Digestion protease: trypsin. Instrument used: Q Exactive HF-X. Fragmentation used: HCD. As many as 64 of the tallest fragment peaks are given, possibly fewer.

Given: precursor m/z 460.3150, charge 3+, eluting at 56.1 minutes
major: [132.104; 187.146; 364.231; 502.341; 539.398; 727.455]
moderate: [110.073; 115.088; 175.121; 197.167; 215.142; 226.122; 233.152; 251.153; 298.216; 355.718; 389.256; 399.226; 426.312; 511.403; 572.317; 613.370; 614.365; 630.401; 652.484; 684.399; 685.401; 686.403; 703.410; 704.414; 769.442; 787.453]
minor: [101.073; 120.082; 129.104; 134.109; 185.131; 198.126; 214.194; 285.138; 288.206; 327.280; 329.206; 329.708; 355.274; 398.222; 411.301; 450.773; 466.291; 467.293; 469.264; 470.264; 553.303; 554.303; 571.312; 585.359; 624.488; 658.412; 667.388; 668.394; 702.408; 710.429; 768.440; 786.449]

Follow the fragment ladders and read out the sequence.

Precursor at m/z 460.3150 and 3+, hence neutral mass 1377.923 Da.

Stepping through the y ions from the C-terminus, beginning from water plus a proton (19.018):
y1 175.121: +156.103 = R
y2 288.206: +113.085 = L/I
y3 389.256: +101.050 = T
y4 502.341: +113.085 = L/I
y5 630.401: +128.060 = Q
y6 727.455: +97.054 = P
Gap from the last y ion to MH+: 651.48 = residues left unassigned

Stepping through the b ions from the N-terminus, beginning from a proton (1.007):
b(n) 355.274: +354.267 = residues left unassigned
b(n) 426.312: +71.038 = A
b(n) 539.398: +113.086 = L/I
b(n) 652.484: +113.086 = L/I

Reading, N- to C-terminus: (354.267 Da)ALLPQLTLR (unresolved stretches are given as masses). Mass does not tell L from I, so L stands for either.

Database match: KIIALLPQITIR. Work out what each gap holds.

The gap of 354.267 is KII, calculated 354.263.
Calculated mass 1377.907 Da; observed 1377.923 Da.

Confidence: 99%
Interpreted peaks: y1 at 175.121, y2 at 288.206, y3 at 389.256, y4 at 502.341, y5 at 630.401, y6 at 727.455, y6²⁺ at 364.231, b3 at 355.274, b4 at 426.312, b5 at 539.398, b6 at 652.484, y5-NH3 at 613.370, y6-NH3 at 710.429, y6-NH3²⁺ at 355.718, a2 at 214.194, a3 at 327.280, a5 at 511.403, a6 at 624.488, int. IIA at 298.216, int. IIAL at 411.301, immonium Q at 101.073